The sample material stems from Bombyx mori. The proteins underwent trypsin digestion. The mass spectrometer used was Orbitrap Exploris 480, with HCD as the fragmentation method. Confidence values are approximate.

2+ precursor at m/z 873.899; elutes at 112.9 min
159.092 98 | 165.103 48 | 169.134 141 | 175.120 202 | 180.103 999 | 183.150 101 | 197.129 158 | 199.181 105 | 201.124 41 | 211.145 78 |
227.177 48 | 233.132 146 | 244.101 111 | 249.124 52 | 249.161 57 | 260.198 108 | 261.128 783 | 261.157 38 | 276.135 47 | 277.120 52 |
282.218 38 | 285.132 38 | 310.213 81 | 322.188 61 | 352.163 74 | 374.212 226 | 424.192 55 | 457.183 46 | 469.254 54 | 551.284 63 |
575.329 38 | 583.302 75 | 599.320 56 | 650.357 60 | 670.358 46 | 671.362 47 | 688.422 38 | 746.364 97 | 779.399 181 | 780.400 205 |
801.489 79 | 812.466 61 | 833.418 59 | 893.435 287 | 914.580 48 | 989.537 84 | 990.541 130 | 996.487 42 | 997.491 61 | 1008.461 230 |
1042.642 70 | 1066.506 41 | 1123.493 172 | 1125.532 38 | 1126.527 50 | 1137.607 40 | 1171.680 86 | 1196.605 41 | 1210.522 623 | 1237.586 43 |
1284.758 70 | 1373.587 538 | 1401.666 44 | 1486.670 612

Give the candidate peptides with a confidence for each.
IM(+15.99)LYSDDFYNFFR
Probability correct: 99%

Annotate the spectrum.
y1 +R 175.120
y2 +F 322.188
y3 +F 469.254
y4 +N 583.302
y5 +Y 746.364
y6 +F 893.435
y7 +D 1008.461
y8 +D 1123.493
y9 +S 1210.522
y10 +Y 1373.587
y11 +L 1486.670
b2 +IM(+15.99) 261.128
b3 +L 374.212
b2-CH4SO 197.129
b3-CH4SO 310.213
a2 233.132
int. M(+15.99)LY 424.192